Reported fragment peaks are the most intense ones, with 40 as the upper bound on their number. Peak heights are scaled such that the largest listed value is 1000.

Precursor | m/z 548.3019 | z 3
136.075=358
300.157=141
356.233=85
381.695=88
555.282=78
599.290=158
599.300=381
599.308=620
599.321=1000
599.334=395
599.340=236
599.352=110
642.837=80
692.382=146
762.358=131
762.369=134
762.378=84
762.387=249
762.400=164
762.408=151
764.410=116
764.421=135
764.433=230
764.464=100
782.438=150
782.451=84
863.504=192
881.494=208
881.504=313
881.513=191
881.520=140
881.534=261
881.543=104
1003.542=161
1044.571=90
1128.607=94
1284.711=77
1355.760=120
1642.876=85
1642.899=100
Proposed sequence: KVQPEVTVYPERTP, highly likely, 90%
PTMs: none; Elemental formula: C74H119N19O23; Precursor mass error: +6.8 ppm; Share of listed intensity explained: 36%; Cleavages seen: 5 of 13; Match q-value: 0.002; Source protein: HLA class II histocompatibility antigen, DO beta chain (HLA-DOB, P13765); Protein positions: 120-133; Protein's organism: Homo sapiens; Order not shown by the fragments: K1-Q3, P4-T7, P10-T13
What each peak is:
136.075=358 "imm. Y"
300.157=141 "y5++"
356.233=85 "b3"
381.695=88 "y6++"
555.282=78 "none"
599.290=158 "none"
599.300=381 "none"
599.308=620 "none"
599.321=1000 "y5"
599.334=395 "none"
599.340=236 "none"
599.352=110 "none"
642.837=80 "none"
692.382=146 "none"
762.358=131 "none"
762.369=134 "none"
762.378=84 "y6"
762.387=249 "none"
762.400=164 "none"
762.408=151 "none"
764.410=116 "b13++"
764.421=135 "none"
764.433=230 "b7-H2O"
764.464=100 "none"
782.438=150 "b7"
782.451=84 "none"
863.504=192 "b8-H2O"
881.494=208 "none"
881.504=313 "none"
881.513=191 "b8"
881.520=140 "none"
881.534=261 "none"
881.543=104 "none"
1003.542=161 "none"
1044.571=90 "b9"
1128.607=94 "none"
1284.711=77 "none"
1355.760=120 "none"
1642.876=85 "p"
1642.899=100 "none"

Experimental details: Derived from Homo sapiens. Sample conditions: run type: fraction series; strain: IHW09093; material: HLA-homozygous B lymphoblastoid cells; medium: RPMI with 15% fetal bovine serum and sodium pyruvate; extract: HLA-DQ-bound peptides (SPVL3 antibody affinity eluate); fraction: RP-HPLC fraction 18. The peptides went into the measurement without being digested by a protease. These spectra were measured on TripleTOF 5600.